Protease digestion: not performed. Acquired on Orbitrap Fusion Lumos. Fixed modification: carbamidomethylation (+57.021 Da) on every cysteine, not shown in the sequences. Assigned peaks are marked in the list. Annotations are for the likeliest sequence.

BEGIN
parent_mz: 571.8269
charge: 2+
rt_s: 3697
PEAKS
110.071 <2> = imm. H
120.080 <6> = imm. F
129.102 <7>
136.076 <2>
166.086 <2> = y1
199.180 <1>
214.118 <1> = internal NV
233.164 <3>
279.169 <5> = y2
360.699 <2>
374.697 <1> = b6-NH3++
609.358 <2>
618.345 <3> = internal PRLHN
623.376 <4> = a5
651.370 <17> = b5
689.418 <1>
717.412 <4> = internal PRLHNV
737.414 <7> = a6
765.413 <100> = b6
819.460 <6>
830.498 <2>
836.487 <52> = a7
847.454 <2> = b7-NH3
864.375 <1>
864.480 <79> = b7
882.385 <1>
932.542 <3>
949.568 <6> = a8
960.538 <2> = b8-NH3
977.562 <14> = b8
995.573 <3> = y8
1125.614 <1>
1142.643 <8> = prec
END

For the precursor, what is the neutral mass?
Multiplying (m/z − 1.00728) by 2 gives a neutral mass of 1141.639 Da.

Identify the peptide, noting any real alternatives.
FPRLHNVLF
Estimated confidence: 0.99

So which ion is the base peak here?
The identity of the m/z 765.413 peak is b6: the first 6 residues (FPRLHN), charge 1+.

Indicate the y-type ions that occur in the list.
y1, y2 and y8.

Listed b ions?
b5, b6, b7 and b8.

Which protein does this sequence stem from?
Unhealthy ribosome biogenesis protein 2 homolog (URB2, Q14146, Homo sapiens), residues 1367 to 1375.